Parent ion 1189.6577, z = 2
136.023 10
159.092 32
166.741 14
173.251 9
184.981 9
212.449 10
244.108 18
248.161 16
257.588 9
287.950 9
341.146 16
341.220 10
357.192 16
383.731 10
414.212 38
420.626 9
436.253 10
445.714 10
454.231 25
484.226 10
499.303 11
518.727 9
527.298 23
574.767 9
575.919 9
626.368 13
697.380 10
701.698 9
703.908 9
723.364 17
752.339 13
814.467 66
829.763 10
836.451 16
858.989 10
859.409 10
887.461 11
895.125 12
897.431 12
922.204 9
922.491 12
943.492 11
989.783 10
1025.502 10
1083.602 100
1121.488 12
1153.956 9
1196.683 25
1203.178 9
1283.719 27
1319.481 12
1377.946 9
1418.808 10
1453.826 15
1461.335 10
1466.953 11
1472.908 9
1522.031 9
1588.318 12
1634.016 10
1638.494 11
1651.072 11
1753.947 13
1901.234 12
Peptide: GLWGLVNNAGISLPTAPNELLTK
Conf.: 0.90
Modifications: none
Calculated mass: 2377.3005 Da
Precursor error: +0.1 ppm
Share of listed intensity explained: 48%
Source protein: Retinol dehydrogenase 16 (RDH16, O75452)
Protein positions: 105-127
Species: Homo sapiens
Neutral mass: 2377.301 Da
Matched peaks: [(248.16, "y(2)"), (814.47, "y(7)"), (1083.60, "y(10)"), (1196.68, "y(11)"), (1283.72, "y(12)"), (1453.83, "y(14)"), (357.19, "b(3)"), (414.21, "b(4)"), (527.30, "b(5)"), (626.37, "b(6)"), (836.45, "b(8)-H2O"), (499.30, "a(5)"), (244.11, "WG internal"), (341.15, "PNE internal"), (454.23, "PNEL internal"), (159.09, "imm(W)")]

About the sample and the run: The sample is from Homo sapiens. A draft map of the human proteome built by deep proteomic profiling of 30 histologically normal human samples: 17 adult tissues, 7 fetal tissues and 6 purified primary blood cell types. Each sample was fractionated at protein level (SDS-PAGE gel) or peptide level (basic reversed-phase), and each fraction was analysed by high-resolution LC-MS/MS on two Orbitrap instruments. Peptides were produced with trypsin as the protease. The fragmentation method was HCD.